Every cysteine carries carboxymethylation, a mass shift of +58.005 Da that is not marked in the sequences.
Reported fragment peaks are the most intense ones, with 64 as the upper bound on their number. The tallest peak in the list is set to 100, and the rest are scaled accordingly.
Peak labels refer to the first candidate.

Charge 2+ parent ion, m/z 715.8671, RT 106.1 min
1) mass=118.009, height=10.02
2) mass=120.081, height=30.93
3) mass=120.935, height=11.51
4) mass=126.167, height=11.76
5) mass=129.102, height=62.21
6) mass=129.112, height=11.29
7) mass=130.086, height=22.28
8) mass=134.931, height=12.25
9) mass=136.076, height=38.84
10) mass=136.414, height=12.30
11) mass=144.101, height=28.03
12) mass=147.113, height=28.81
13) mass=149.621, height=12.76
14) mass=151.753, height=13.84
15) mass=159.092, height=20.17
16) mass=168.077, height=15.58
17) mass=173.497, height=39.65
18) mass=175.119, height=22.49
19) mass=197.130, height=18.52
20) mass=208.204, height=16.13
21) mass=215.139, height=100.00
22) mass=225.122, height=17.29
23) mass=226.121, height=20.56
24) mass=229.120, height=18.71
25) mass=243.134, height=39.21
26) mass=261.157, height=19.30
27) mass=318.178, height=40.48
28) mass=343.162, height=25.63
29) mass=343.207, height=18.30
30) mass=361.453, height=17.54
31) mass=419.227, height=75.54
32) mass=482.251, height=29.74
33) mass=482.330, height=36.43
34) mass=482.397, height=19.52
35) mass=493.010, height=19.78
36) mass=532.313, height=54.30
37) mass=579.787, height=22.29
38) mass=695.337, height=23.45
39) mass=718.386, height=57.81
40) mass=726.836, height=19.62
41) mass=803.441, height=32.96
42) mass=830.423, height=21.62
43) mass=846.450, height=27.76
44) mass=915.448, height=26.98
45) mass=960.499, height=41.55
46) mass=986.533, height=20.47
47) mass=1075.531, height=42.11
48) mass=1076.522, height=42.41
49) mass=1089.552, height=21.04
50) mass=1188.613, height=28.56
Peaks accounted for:
129.102,y1-H2O
130.086,y1-NH3
147.113,y1
159.092,immonium W
215.139,a2
225.122,b2-H2O
229.120,int(LD)
243.134,b2
261.157,y2
318.178,y3
343.162,int(LDN)
419.227,y4
532.313,y5
695.337,b6-H2O
718.386,y6
846.450,y7
960.499,y8
1075.531,y9
1188.613,y10
Best hit: ELLDNQWLTGNK, confident, 99%
Modifications: none
Formula: C63H99N17O21
Monoisotopic mass: 1429.7201 Da
Share of listed intensity explained: 52%
Bonds covered: 10 of 11
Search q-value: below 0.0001
Protein: Serine/threonine-protein kinase 33 (STK33, Q9BYT3)
Precursor neutral mass: 1429.720 Da

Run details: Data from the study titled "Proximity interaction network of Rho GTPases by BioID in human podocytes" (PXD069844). Species sampled: Homo sapiens. The protein sample was treated with trypsin for digestion. MS instrument: Orbitrap Fusion.